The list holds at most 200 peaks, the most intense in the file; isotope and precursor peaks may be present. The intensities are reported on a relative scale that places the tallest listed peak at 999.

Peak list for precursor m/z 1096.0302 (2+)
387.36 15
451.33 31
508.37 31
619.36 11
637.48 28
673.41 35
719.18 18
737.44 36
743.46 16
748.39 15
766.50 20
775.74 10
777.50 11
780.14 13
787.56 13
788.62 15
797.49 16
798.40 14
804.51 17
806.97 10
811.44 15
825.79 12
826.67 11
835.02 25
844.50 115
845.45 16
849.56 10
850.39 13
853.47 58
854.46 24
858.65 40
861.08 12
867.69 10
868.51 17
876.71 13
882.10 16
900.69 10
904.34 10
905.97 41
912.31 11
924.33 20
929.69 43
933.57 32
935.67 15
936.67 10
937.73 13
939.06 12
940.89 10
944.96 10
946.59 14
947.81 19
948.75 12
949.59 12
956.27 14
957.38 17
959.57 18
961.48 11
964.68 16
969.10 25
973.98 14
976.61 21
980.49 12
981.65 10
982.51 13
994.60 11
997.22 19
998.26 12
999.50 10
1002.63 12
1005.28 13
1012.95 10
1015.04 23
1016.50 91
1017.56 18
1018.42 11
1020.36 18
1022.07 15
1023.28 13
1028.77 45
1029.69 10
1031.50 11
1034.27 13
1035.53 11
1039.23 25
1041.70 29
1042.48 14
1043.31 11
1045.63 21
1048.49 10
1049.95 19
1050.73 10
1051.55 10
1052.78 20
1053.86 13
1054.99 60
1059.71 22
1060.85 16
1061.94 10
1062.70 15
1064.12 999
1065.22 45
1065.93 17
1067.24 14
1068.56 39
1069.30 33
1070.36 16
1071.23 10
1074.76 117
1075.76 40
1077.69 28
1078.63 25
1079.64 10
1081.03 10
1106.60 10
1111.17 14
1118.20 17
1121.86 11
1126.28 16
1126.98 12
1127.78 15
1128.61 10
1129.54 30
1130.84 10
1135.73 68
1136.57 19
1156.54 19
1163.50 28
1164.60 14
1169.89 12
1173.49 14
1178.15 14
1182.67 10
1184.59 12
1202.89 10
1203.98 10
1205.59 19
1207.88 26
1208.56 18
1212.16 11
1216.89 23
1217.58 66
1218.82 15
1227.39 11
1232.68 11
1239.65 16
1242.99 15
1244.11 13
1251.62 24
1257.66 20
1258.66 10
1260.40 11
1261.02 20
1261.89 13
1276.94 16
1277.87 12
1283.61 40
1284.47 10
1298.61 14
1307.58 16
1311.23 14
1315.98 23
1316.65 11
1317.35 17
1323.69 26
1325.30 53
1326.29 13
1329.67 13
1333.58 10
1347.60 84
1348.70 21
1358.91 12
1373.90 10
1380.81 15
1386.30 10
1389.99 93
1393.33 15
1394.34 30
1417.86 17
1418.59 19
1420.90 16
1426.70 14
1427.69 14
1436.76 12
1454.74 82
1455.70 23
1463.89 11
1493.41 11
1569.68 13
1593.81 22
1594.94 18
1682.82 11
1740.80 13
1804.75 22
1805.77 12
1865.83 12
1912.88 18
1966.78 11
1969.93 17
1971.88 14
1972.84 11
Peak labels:
y(8)	844.50
y(12)	1323.69
y(13) +M	1454.74
b(4)	737.44
b(9)	1347.60
b(14)	1804.75
y(8) M+1	845.45
b(9) M+1	1348.70
y(13) M+1	1455.70
b(14) M+1	1805.77
ID: [TMTpro]-GM[Oxidation]LDMC[Carbamidomethyl]GFDTGALDVIR (0.90)
Elemental formula: C86[13C]7H152N22[15N]2O30S3; Calculated monoisotopic mass: 2190.0444 Da; Error: +0.7 ppm; Matched intensity: 9%; Bonds covered: 4 of 16; Protein's organism: Homo sapiens; Measured neutral mass: 2190.046 Da; Order taken from the database: G1-D4, C6-D9, T10-D14, V15-R17

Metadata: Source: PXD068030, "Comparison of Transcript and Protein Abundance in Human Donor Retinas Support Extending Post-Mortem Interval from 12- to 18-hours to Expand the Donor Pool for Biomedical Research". Sampled organism(s): Homo sapiens. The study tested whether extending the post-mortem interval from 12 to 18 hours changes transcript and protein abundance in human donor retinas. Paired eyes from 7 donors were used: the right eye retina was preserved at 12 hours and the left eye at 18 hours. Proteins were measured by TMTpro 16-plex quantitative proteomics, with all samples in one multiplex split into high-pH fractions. Sample details: material: retina (macular punch inferior to fovea); mixed in multiplex: post-mortem interval 12 h and 18 h, 7 donors; fraction: high pH fraction 26% acetonitrile. Proteins were digested with trypsin. The instrument was Orbitrap Eclipse, and the fragmentation method was CID. Low-resolution MS/MS; allow 0.5 m/z on fragment masses.